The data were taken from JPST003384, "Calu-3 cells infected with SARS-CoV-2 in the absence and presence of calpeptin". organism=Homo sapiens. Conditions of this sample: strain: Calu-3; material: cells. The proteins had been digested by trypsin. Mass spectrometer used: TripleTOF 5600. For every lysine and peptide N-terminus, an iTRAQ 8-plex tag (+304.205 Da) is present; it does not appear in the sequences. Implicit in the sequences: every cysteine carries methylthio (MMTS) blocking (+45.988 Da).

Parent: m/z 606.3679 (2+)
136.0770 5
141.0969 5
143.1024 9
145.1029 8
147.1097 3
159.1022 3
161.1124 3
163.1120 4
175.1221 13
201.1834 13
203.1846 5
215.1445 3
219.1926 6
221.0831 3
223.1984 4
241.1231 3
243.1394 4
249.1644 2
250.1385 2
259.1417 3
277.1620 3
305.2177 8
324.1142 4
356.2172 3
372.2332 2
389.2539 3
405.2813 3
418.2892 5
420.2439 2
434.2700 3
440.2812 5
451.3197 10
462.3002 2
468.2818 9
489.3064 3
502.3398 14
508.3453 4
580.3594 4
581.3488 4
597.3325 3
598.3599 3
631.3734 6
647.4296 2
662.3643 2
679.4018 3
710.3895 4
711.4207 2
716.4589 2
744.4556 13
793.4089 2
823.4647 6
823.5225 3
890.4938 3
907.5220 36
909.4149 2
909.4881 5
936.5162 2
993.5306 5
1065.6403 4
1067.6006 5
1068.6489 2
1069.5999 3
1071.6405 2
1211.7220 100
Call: YIELLTR, probable
Chemical formula: C49[13C]7H94N13[15N]O15
Share of listed intensity explained: 19%
Cleavages seen: 5 of 6
Protein's organism: Homo sapiens
Order not shown by the fragments: L5-T6
Peak annotations: Y immonium (136.0770); y1 (175.1221); y2-NH3 (259.1417); y3 (389.2539); a1 (440.2812); b1 (468.2818); y4 (502.3398); b2 (581.3488); y5 (631.3734); b3 (710.3895); y6 (744.4556)